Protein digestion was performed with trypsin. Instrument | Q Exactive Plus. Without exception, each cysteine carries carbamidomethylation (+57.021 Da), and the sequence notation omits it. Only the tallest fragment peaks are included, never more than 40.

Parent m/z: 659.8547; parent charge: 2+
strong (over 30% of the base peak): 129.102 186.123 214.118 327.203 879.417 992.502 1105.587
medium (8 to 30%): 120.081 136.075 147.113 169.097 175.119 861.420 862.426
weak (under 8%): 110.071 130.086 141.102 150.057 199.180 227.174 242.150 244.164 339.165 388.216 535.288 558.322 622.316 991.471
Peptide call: NVIIEQSFGSPK
Reliability: very strong
Formula: C59H95N15O19
Calculated monoisotopic mass: 1317.6929 Da
Explained intensity: 85%
Bonds covered: 8 of 11
Protein match: Heat shock protein 60, putative (PBANKA_1214000, A0A509AM17)
Protein positions: 65-76
Precursor neutral mass: 1317.695 Da
Order not shown by the fragments: N1-V2, E5-Q6, G9-S10
Assignments: y_1 147.113 | y_2 244.164 | y_4 388.216 | y_5 535.288 | y_6 622.316 | y_8 879.417 | y_9 992.502 | y_10 1105.587 | b_2 214.118 | b_3 327.203 | y_1-H2O 129.102 | y_1-NH3 130.086 | y_8-H2O 861.420 | a_2 186.123 | internal II-CO 199.180 | internal II 227.174 | imm F 120.081 | y_8-H2O isotope 862.426